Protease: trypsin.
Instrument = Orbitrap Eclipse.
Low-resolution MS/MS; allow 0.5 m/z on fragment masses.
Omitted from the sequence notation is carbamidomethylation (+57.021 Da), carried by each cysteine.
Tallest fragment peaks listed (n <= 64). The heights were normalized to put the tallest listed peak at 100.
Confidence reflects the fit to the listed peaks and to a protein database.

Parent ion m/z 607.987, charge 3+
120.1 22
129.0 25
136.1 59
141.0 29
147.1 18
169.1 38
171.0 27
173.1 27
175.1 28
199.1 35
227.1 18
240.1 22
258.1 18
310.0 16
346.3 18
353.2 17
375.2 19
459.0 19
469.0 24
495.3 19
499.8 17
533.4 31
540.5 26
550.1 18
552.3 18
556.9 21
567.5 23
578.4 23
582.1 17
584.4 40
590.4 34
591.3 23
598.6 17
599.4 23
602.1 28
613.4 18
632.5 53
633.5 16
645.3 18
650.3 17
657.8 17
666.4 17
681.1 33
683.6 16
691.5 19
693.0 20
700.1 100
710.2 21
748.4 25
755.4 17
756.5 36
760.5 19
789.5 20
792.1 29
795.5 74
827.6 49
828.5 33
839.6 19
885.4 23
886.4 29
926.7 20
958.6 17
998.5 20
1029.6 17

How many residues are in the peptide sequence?
19 residues long.

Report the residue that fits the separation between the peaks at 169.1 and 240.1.
The match is alanine (A): gap 71.0, residue mass 71.0.

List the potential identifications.
1. APAALSTVLLHSAADGGDR [confident, 99%]

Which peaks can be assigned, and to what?
- 700.1: y14^2
- 827.6: y17^2
- 584.4: y18^3 or a7
- 169.1: b2
- 756.5: y15^2
- 590.4: y6
- 792.1: y16^2
- 175.1: y1
- 602.1: p-18^3
- 748.4: y8
- 885.4: y9
- 240.1: b3
- 710.2: b15^2
- 998.5: y10
- 552.3: y17^3
- 499.8: y10^2

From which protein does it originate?
Uncharacterized protein (TGME49_214910, S8EVW8), residues 542 to 560.

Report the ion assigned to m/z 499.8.
m/z 499.8 is due to y10^2, that is, the last 10 residues (LHSAADGGDR), charge 2+.

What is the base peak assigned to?
m/z 700.1 = y14^2; the last 14 residues (STVLLHSAADGGDR), charge 2+.